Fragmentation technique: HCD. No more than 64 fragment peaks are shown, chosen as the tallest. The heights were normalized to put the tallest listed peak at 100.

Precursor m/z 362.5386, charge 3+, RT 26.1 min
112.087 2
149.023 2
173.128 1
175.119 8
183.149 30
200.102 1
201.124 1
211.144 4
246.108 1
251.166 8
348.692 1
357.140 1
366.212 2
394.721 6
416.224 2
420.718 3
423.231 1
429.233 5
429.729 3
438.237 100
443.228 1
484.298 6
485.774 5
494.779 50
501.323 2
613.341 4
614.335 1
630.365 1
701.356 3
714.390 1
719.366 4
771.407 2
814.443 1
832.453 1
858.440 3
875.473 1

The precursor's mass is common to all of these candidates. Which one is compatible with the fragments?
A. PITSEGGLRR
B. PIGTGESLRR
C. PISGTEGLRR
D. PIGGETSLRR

(C)
A count of matched b and y ions gives 7 for A, 5 for B, 10 for C and 5 for D.

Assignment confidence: near certain, 99%
Peaks accounted for: 438.237 y8 2+; 494.779 y9 2+; 183.149 a2; 175.119 y1; 251.166 y4 2+; 394.721 y7 2+; 484.298 y4-NH3; 485.774 y9-H2O 2+; 429.233 y8-H2O 2+; 613.341 y5-NH3; 211.144 b2; 429.729 y8-NH3 2+; 858.440 y8-NH3; 771.407 y7-NH3; 366.212 y6 2+; 501.323 y4; 112.087 imm. R-NH3; 875.473 y8; 714.390 y6-NH3; 246.108 int. SGT; 201.124 int. IS; 173.128 int. IS-CO; 630.365 y5